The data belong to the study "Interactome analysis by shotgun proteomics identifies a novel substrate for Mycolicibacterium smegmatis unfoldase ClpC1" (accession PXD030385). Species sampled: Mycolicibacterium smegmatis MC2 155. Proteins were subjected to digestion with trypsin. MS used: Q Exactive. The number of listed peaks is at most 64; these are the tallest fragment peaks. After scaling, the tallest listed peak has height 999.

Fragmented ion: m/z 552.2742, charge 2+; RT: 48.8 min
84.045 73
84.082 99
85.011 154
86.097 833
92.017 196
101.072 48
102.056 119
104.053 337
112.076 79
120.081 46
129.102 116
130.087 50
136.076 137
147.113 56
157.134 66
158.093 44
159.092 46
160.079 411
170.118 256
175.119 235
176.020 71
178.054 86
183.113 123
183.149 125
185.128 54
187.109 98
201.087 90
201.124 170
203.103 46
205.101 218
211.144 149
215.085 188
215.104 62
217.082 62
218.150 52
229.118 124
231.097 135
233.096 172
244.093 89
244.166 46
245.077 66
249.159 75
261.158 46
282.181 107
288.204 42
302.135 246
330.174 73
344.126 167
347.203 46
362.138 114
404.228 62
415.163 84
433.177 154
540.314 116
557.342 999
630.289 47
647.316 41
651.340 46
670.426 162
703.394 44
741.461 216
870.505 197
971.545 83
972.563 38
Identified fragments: 84.045 = immonium E-H2O; 84.082 = immonium K-NH3; 86.097 = immonium L/I; 101.072 = immonium Q; 102.056 = immonium E; 129.102 = y1-H2O; 130.087 = y1-NH3; 147.113 = y1; 159.092 = immonium W; 201.124 = a2; 218.150 = y2; 229.118 = b2; 404.228 = y3; 630.289 = y5-NH3; 647.316 = y5
Sequences that fit:
1. LDEVQDWAK | 99%
Theoretical neutral mass: 1102.5295 Da
Matched intensity: 22%
Cleavages seen: 5 of 8
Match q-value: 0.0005
Apparently also in the isolation window: MTEAIPLATR, charge 2, m/z 551.80; its peaks: 175.119 = y1; 233.096 = b2; 347.203 = y3; 362.138 = b3; 433.177 = b4; 557.342 = y5; 670.426 = y6; 741.461 = y7; 870.505 = y8